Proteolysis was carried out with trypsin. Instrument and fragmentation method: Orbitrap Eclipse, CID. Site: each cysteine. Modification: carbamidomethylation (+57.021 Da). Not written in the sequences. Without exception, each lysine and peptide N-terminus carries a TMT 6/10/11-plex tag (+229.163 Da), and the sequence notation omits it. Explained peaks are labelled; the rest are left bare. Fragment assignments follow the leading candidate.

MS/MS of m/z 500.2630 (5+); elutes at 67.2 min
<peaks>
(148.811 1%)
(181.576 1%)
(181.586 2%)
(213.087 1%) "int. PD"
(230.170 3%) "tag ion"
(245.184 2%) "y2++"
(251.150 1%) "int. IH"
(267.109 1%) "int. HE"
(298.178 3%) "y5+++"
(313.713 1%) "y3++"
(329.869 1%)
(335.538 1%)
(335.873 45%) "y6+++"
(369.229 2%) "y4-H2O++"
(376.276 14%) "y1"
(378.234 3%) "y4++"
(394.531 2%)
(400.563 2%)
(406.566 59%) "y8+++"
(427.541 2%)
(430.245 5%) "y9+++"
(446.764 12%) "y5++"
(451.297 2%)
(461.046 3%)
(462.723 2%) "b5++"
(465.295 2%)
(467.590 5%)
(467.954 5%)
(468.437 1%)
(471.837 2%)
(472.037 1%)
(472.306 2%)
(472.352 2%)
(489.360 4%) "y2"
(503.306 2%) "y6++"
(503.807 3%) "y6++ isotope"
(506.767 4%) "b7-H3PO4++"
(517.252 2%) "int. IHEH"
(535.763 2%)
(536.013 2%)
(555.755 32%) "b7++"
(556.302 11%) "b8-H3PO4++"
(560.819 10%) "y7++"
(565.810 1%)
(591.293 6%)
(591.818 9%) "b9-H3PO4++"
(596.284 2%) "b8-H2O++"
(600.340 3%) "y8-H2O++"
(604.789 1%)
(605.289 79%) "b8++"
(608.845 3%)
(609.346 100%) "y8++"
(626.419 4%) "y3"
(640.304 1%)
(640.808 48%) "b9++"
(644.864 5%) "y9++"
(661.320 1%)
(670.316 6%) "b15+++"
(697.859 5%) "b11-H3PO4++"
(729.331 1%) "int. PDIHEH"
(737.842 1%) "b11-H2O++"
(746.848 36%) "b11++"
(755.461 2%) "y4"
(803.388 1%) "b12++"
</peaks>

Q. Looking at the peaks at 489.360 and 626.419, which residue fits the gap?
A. Peak-to-peak difference 137.059; matches histidine (H), residue mass 137.059.

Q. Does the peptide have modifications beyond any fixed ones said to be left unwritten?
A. Affirmative: phosphorylation on S5.

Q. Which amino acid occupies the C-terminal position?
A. Lysine (K).

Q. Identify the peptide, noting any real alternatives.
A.
1) ELERS[+79.9663]GEVAPDIHEHIK (prob. 99%)

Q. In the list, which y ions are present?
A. y1, y2, y3, y4, y5, y6, y7, y8 and y9.

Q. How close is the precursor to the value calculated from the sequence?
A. The error is +0.3 ppm relative to the theoretical m/z of 500.2629.